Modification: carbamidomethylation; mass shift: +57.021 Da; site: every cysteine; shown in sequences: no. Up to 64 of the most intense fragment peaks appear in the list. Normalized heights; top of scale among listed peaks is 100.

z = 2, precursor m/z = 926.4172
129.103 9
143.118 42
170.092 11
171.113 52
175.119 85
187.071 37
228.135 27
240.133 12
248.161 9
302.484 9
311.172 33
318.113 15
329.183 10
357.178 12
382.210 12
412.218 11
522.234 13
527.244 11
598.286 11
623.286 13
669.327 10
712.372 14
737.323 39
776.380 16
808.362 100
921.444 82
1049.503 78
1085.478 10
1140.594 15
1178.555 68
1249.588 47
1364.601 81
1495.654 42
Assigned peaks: a2 143.118, b2 171.113, y1 175.119, internal GE 187.071, b3 228.135, internal GEM 318.113, a4 329.183, b4 357.178, y4 522.234, y5 623.286, y6 737.323, y7 808.362, y8 921.444, y9 1049.503, y10 1178.555, y11 1249.588, y12 1364.601, y13 1495.654
Peptide: GLGEMDAEQLANTTMDR (prob. 99%)
Calculated monoisotopic mass: 1850.8139 Da
Intensity explained: 82%
Neutral mass: 1850.820 Da

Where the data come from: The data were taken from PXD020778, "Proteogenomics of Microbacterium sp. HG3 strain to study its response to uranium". The sample is from Microbacterium sp. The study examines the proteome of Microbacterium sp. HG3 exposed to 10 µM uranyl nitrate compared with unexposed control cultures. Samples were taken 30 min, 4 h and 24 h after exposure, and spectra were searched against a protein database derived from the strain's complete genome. Conditions of this sample: strain: HG3. The digestion used trypsin. MS/MS acquired on Q Exactive HF.